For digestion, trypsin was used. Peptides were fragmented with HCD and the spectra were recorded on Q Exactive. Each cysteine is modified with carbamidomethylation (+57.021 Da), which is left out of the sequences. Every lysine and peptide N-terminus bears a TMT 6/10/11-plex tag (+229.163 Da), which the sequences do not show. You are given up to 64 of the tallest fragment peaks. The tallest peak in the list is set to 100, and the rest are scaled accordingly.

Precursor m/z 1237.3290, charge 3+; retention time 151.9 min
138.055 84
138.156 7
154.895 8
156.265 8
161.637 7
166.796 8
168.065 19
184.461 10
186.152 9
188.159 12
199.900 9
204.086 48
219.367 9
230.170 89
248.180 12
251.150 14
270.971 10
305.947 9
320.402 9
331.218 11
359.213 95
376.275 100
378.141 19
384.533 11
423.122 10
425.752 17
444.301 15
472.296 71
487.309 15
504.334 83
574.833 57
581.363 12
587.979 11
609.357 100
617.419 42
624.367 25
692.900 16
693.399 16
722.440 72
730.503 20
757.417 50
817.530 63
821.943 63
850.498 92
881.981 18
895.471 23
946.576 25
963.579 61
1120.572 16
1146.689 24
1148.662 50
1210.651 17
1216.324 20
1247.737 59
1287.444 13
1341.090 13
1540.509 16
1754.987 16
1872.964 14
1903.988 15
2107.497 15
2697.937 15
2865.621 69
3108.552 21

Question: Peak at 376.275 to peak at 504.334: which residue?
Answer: Spacing 128.059 -> glutamine (Q), residue mass 128.059.

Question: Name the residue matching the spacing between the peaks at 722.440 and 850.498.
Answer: The interval measures 128.058 and matches glutamine (Q), residue mass 128.059.

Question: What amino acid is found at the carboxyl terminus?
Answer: That is lysine (K).

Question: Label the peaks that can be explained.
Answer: y1 +K at 376.28 | y2 +Q at 504.33 | y3 +I at 617.42 | y4 +L at 730.50 | y5 +S at 817.53 | y6 +E at 946.58 | y8 +TV at 1146.69 | b1 +E at 359.21 | b2 +I at 472.30 | b3 +H at 609.36 | b4 +L at 722.44 | b5 +Q at 850.50 | b5++ at 425.75 | b6 +I at 963.58 | b8 +GQ at 1148.66 | b8++ at 574.83 | b9 +V at 1247.74 | b9++ at 624.37 | b10++ +H at 692.90 | b11++ +E at 757.42 | b12++ +E at 821.94 | b13++ +F at 895.47 | y2-NH3 at 487.31 | y15-NH3 at 1903.99 | a1 at 331.22 | a2 at 444.30 | a3 at 581.36 | internal IH at 251.15 | cleaved tag at 230.17 | b10++ 13C at 693.40

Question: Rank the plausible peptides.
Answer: EIHLQIGQVHEEFINNM(ox)ANTTVESLIQK
How sure: firm, 98%
Also possible: none close